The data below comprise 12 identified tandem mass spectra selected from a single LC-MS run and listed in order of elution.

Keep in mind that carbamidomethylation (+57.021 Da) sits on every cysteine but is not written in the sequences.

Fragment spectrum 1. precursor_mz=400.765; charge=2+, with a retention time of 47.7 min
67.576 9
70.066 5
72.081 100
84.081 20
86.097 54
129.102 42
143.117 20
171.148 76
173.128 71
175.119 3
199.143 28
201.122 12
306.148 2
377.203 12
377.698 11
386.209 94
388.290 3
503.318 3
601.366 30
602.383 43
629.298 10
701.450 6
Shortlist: {"VVVDLKK": "very strong, 99%"}
Calculated monoisotopic mass: 799.5167 Da
Bonds covered: 4 of 6
Protein's organism: Pseudomonas putida
Neutral mass: 799.515 Da
Explained peaks: immonium V = 72.08 | immonium K-NH3 = 84.08 | immonium L/I = 86.10 | y(1)-H2O = 129.10 | a(2) = 171.15 | b(2) = 199.14 | y(3) = 388.29 | y(4) = 503.32 | y(5) = 602.38 | y(6) = 701.45

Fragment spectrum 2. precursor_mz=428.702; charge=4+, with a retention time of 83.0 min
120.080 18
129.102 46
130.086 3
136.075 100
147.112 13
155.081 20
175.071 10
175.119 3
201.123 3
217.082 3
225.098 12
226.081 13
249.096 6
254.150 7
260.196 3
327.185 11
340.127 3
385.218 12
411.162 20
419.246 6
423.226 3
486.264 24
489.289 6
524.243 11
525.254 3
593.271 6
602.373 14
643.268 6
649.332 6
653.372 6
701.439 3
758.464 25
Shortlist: {"RIDTYYGSLDEHDK": "strong, 90%"}
Calculated monoisotopic mass: 1710.7849 Da
Bonds covered: 5 of 13
Protein's organism: Pseudomonas putida
Neutral mass: 1710.779 Da
Explained peaks: y(1)-H2O = 129.10 | y(1)-NH3 = 130.09 | immonium Y = 136.08 | y(1) = 147.11 | b(3) = 385.22 | b(4) = 486.26 | y(5) = 643.27 | b(5) = 649.33

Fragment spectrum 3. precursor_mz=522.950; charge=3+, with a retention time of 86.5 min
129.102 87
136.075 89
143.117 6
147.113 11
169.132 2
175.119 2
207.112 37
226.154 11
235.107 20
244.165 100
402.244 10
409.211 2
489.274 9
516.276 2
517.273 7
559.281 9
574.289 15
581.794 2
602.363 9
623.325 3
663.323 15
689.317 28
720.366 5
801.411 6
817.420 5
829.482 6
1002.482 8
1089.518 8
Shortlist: {"KLYMTLKDGDAVGR": "very strong, 99%"}
Calculated monoisotopic mass: 1565.8236 Da
Bonds covered: 9 of 13
Protein's organism: Pseudomonas putida
Neutral mass: 1565.828 Da
Explained peaks: immonium Y = 136.08 | y(1) = 175.12 | y(4) = 402.24 | y(8)++ = 409.21 | y(10)++ = 516.28 | y(5) = 517.27 | y(6) = 574.29 | y(11)++ = 581.79 | y(12)++ = 663.32 | y(7) = 689.32 | y(8) = 817.42

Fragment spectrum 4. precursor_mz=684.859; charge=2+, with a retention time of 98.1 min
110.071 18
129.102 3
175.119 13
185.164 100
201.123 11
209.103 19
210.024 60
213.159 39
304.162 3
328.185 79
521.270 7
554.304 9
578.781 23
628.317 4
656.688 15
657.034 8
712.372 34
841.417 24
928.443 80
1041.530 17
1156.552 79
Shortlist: {"LVDLSESAHIER": "very strong, 99%"}
Calculated monoisotopic mass: 1367.7045 Da
Bonds covered: 9 of 11
Protein's organism: Pseudomonas putida
Neutral mass: 1367.703 Da
Explained peaks: immonium H = 110.07 | y(1) = 175.12 | a(2) = 185.16 | int. LS = 201.12 | int. AH = 209.10 | b(2) = 213.16 | y(2) = 304.16 | b(3) = 328.19 | y(9)++ = 521.27 | y(4) = 554.30 | y(10)++ = 578.78 | y(11)++ = 628.32 | y(6) = 712.37 | y(7) = 841.42 | y(8) = 928.44 | y(9) = 1041.53 | y(10) = 1156.55

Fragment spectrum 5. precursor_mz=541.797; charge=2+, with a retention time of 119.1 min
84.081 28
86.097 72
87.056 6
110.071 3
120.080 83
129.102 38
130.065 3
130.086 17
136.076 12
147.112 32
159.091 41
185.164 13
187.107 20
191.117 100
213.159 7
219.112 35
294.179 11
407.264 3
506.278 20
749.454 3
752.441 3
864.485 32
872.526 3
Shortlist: {"AFDDKVLFK": "very strong, 99%"}
Calculated monoisotopic mass: 1081.5808 Da
Bonds covered: 6 of 8
Protein's organism: Pseudomonas putida
Neutral mass: 1081.579 Da
Explained peaks: immonium K-NH3 = 84.08 | immonium L/I = 86.10 | immonium F = 120.08 | y(1)-H2O = 129.10 | y(1)-NH3 = 130.09 | y(1) = 147.11 | int. VL-CO = 185.16 | a(2) = 191.12 | int. VL = 213.16 | b(2) = 219.11 | y(2) = 294.18 | y(3) = 407.26 | y(8)++ = 506.28 | y(6) = 749.45 | y(7) = 864.49

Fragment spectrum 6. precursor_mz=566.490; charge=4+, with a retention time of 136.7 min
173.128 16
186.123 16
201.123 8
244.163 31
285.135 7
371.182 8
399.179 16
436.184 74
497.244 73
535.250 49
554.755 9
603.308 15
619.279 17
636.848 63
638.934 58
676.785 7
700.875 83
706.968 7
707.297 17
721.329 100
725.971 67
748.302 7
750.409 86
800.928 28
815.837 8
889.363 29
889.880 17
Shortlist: {"SGGFHFDYDEDSGKWVCEK": "very strong, 99%"}
Calculated monoisotopic mass: 2261.9324 Da
Bonds covered: 13 of 18
Protein's organism: Pseudomonas putida
Neutral mass: 2261.931 Da
Explained peaks: int. GK = 186.12 | int. FH = 285.14 | int. GGFH = 399.18 | y(3) = 436.18 | y(8)++ = 497.24 | y(4) = 535.25 | y(9)++ = 554.76 | y(10)++ = 619.28 | y(15)+++ = 638.93 | y(11)++ = 676.79 | y(17)+++ = 706.97 | y(17)+++ M+1 = 707.30 | y(5) = 721.33 | y(18)+++ = 725.97 | b(7) = 748.30 | y(13)++ = 815.84 | y(14)++ = 889.36

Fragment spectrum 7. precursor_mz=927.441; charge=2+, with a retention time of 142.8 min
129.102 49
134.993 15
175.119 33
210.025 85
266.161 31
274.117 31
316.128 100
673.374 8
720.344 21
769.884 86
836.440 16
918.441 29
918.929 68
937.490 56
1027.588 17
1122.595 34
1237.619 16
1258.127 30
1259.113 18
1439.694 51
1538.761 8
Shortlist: {"WEVSDDGKTYTFHLR": "very strong, 99%"}
Calculated monoisotopic mass: 1852.8744 Da
Bonds covered: 8 of 14
Protein's organism: Pseudomonas putida
Neutral mass: 1852.867 Da
Explained peaks: y(1) = 175.12 | b(2) = 316.13 | y(5) = 673.37 | y(12)++ = 720.34 | y(13)++ = 769.88 | y(6) = 836.44 | parent-H2O++ = 918.44 | parent-NH3++ = 918.93 | y(7) = 937.49 | y(9) = 1122.60 | y(10) = 1237.62 | y(12) = 1439.69 | y(13) = 1538.76

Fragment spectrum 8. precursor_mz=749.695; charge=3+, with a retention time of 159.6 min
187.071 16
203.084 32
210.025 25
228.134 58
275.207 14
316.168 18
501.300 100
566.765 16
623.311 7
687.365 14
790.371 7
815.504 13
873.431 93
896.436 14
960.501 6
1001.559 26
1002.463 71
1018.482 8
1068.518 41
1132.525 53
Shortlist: {"ADAEKQFLDNLEGEADPEKK": "strong, 90%"}
Calculated monoisotopic mass: 2246.0703 Da
Bonds covered: 9 of 19
Protein's organism: Pseudomonas putida
Neutral mass: 2246.063 Da
Explained peaks: b(2) = 187.07 | int. NL = 228.13 | y(2) = 275.21 | y(4) = 501.30 | b(10)++ = 566.77 | b(11)++ = 623.31 | y(6) = 687.37 | b(7) = 790.37 | y(8) = 873.43 | y(9) = 1002.46 | b(9) = 1018.48 | b(10) = 1132.53

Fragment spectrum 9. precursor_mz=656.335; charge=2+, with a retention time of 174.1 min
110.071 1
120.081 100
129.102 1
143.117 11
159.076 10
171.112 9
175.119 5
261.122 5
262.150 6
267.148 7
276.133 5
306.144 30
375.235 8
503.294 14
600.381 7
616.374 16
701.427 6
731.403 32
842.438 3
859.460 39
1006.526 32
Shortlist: {"TGFFQDIQLSR": "very strong, 99%"}
Calculated monoisotopic mass: 1310.6619 Da
Bonds covered: 9 of 10
Protein's organism: Pseudomonas putida
Neutral mass: 1310.655 Da
Explained peaks: immonium F = 120.08 | b(2) = 159.08 | y(1) = 175.12 | y(2) = 262.15 | int. FQ = 276.13 | b(3) = 306.14 | y(3) = 375.24 | y(4) = 503.29 | y(5) = 616.37 | y(6) = 731.40 | y(7)-NH3 = 842.44 | y(7) = 859.46 | y(8) = 1006.53

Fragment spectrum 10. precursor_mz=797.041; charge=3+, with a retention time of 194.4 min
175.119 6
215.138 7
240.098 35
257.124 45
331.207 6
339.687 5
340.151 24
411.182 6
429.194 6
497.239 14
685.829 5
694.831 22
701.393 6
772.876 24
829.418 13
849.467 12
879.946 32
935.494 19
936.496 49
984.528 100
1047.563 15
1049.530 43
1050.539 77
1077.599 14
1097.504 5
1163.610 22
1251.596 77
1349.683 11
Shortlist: {"(pyro)-QQFDETIGVHPTAAEEFVTMR": "strong, 90%"}
Calculated monoisotopic mass: 2388.1056 Da
Bonds covered: 7 of 20
Protein's organism: Pseudomonas putida
Neutral mass: 2388.101 Da
Explained peaks: y(1) = 175.12 | b(2) = 240.10 | y(12)-H2O++ = 685.83 | y(12)++ = 694.83 | y(14)++ = 772.88 | y(15)++ = 829.42 | y(16)++ = 879.95 | y(11) = 1251.60

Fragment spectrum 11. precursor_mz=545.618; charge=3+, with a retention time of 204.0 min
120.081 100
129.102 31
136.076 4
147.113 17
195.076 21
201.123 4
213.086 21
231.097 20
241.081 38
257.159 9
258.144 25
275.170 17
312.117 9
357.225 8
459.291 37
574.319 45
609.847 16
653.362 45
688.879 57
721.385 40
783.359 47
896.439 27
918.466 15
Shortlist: {"EEASLRDIFDALQK": "very strong, 99%"}
Calculated monoisotopic mass: 1633.8312 Da
Bonds covered: 8 of 13
Protein's organism: Pseudomonas putida
Neutral mass: 1633.832 Da
Explained peaks: immonium F = 120.08 | y(1)-H2O = 129.10 | y(1) = 147.11 | int. SL = 201.12 | a(2) = 231.10 | b(2)-H2O = 241.08 | y(2)-H2O = 257.16 | y(2)-NH3 = 258.14 | y(2) = 275.17 | b(3)-H2O = 312.12 | int. SLR = 357.23 | y(4) = 459.29 | y(5) = 574.32 | y(10)++ = 609.85 | y(11)++ = 653.36 | y(12)++ = 688.88 | y(6) = 721.39 | b(7)-H2O = 783.36 | b(8)-H2O = 896.44

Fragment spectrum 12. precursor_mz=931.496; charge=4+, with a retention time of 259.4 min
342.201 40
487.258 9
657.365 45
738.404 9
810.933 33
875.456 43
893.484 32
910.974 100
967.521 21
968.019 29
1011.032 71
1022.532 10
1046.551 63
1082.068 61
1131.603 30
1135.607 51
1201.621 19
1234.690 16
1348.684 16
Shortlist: {"IEVPADISSAAFFLVAASIAEGSELVLEHVGINPTR": "strong, 90%", "IEVPADISSAAFFLVAASIAEGSDLLLEHVGINPTR": "very weak, 5%"}
More than one peptide fits the precursor and some of the fragments.
Calculated monoisotopic mass: 3721.9567 Da
Bonds covered: 17 of 35
Protein's organism: Pseudomonas putida
Neutral mass: 3721.955 Da
Explained peaks (best match): b(3) = 342.20 | y(4) = 487.26 | y(6) = 657.37 | b(7) = 738.40 | y(15)++ = 810.93 | y(16)++ = 875.46 | y(8) = 893.48 | y(17)++ = 910.97 | y(18)++ = 967.52 | y(18)++ M+1 = 968.02 | y(19)++ = 1011.03 | y(9) = 1022.53 | y(20)++ = 1046.55 | y(21)++ = 1082.07 | y(22)++ = 1131.60 | y(10) = 1135.61 | y(11) = 1234.69 | b(13) = 1348.68

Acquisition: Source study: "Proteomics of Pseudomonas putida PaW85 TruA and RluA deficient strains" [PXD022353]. Species sampled: Pseudomonas putida KT2440. The sample: strain: PaW85 (KT2440 isogenic); material: whole cells; genotype: rluA deletion; medium: M9 glucose + casamino acids; time: mid-log phase. Digested with trypsin. Run on LTQ Orbitrap XL.